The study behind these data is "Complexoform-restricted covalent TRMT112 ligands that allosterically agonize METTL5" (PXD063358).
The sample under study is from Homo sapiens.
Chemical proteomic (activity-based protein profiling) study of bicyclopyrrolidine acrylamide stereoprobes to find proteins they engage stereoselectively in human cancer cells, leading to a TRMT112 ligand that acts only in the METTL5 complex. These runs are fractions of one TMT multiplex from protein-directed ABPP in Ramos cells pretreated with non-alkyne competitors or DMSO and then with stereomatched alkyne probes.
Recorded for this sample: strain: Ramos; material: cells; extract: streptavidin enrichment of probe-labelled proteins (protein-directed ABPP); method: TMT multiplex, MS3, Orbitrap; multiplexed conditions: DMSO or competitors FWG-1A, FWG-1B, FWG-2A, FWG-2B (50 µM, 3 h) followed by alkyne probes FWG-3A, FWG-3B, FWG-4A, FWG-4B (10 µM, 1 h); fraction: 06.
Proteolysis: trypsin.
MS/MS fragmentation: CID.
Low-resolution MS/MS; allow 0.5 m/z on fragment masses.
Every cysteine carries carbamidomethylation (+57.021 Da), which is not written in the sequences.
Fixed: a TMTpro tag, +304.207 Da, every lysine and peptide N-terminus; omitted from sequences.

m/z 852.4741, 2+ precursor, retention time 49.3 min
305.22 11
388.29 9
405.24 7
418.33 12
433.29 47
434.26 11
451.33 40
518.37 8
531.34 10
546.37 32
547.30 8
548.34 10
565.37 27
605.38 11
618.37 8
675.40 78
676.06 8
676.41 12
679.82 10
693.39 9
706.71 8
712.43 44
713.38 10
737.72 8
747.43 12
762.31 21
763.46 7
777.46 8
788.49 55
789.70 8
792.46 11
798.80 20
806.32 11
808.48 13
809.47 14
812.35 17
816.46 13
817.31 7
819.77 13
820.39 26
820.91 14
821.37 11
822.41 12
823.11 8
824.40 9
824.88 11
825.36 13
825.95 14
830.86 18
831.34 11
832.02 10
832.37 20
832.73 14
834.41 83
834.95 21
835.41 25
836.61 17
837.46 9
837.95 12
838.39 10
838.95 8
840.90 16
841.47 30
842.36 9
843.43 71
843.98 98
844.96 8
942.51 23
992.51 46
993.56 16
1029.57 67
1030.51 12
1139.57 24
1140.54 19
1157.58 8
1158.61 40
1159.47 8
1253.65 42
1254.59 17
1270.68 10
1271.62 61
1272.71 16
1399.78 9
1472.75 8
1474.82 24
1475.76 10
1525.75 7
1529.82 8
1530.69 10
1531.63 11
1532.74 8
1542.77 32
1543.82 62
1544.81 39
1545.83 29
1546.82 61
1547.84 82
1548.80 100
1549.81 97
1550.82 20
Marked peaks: 451.33 = y1 +K, 565.37 = y2 +N, 712.43 = y3 +F, 841.47 = y4 +E, 942.51 = y5 +T, 1029.57 = y6 +S, 1158.61 = y7 +E, 1271.62 = y8 +L, 433.29 = b1 +Q, 546.37 = b2 +L, 675.40 = b3 +E, 762.31 = b4 +S, 992.51 = b6 +TE, 1139.57 = b7 +F, 1253.65 = b8 +N, 548.34 = y2-NH3, 405.24 = a1, 518.37 = a2, 843.43 = precursor-H2O++, 713.38 = y3 iso1, 763.46 = b4 iso1, 842.36 = y4 iso1, 993.56 = b6 iso1, 1030.51 = y6 iso1, 1140.54 = b7 iso1, 1159.47 = y7 iso1, 1254.59 = b8 iso1, 1272.71 = y8 iso1
Suggested sequence: QLESTEFNK
Chance of being right: 99%
Other candidates: none
Mods: only the fixed ones
Chemical formula: C63[13C]14H124N14[15N]4O24
Error: -3.0 ppm
Matched intensity: 36%
Cleavages seen: 8 of 8
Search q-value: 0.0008
From protein: PHD finger protein 3 (PHF3, Q92576)
Protein's organism: Homo sapiens
Neutral mass: 1702.934 Da
Residues whose order the peaks leave open: none